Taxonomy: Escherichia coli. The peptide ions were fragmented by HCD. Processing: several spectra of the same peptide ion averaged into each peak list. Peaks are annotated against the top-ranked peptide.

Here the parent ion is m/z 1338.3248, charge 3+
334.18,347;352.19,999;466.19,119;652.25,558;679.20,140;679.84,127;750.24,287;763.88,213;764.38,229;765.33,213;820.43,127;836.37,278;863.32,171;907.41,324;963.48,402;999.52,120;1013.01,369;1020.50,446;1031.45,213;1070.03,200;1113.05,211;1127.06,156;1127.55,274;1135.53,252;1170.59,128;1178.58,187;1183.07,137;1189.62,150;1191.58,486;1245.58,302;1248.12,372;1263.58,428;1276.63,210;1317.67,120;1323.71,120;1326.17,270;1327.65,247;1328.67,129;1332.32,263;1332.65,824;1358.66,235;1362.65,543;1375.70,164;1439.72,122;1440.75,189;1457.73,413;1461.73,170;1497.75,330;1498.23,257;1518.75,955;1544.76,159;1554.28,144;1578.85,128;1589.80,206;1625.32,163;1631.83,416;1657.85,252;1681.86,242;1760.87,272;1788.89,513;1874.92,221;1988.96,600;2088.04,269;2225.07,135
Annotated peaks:
m/z 466.19: y3
m/z 652.25: y5
m/z 765.33: y6
m/z 836.37: y7
m/z 907.41: y8
m/z 1020.50: y9
m/z 1135.53: y10
m/z 1263.58: y11
m/z 1362.65: y12
m/z 1461.73: y13
m/z 1518.75: y14
m/z 1631.83: y15
m/z 1760.87: y16
m/z 1874.92: y17
m/z 1988.96: y18
m/z 2088.04: y19
m/z 2225.07: y20
m/z 1113.05: y20++
m/z 1178.58: y21++
m/z 1031.45: b9
m/z 1245.58: b11
m/z 1358.66: b12
m/z 679.84: b12++
m/z 1457.73: b13
m/z 1544.76: b14
m/z 1657.85: b15
m/z 1788.89: b16
m/z 963.48: b17++
m/z 1013.01: b18++
m/z 1070.03: b19++
m/z 1127.06: b20++
m/z 1191.58: b21++
m/z 1248.12: b22++
m/z 1276.63: b23++
m/z 1326.17: b24++
m/z 1375.70: b25++
m/z 1439.72: b26++
m/z 763.88: b14-H2O++
m/z 764.38: b14-NH3++
m/z 820.43: b15-H2O++
m/z 1183.07: b21-NH3++
m/z 1317.67: b24-NH3++
m/z 1332.32: prec-H2O+++
m/z 1332.65: prec-NH3+++
m/z 1127.55: b20++ iso1
Possible peptides:
* ELEAAMRDDTILVSIMHVNNEIGVVQDIAAIGEMC(+57.02)R, 98%
Modified residues: carbamidomethylation on C35
Formula: C168H282N48O57S4
Intensity explained: 75%